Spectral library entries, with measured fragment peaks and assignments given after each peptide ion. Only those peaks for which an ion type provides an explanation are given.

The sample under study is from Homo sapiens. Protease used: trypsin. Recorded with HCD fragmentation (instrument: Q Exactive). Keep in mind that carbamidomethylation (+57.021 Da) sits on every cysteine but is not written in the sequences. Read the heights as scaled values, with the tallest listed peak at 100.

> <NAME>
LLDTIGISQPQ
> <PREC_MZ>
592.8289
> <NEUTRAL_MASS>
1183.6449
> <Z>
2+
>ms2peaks
84.045, 2 = imm(Q-NH3)
86.097, 21 = imm(L/I)
101.071, 3 = imm(Q)
130.050, 4 = y1-NH3+
143.118, 2 = int IG-CO
147.077, 23 = y1+
171.113, 2 = int IG
173.128, 4 = int IS-CO
187.144, 2 = int TI-CO
199.181, 11 = a2+
201.123, 2 = int IS
215.139, 2 = int TI
216.098, 4 = int SQ
217.082, 4 = int DT
227.103, 8 = y2-NH3+
227.176, 8 = b2+
244.129, 100 = y2+
272.160, 2 = int TIG
284.197, 3 = int IGI
312.155, 7 = int LDT-H2O
330.166, 4 = int LDT
342.202, 4 = b3+
354.177, 2 = y3-H2O+
355.161, 2 = y3-NH3+
387.187, 3 = int DTIG
425.239, 6 = b4-H2O+
442.195, 2 = y4-NH3+
443.249, 5 = b4+
538.323, 1 = b5-H2O+
595.347, 3 = b6-H2O+
613.358, 3 = b6+
Estimated confidence: 0.99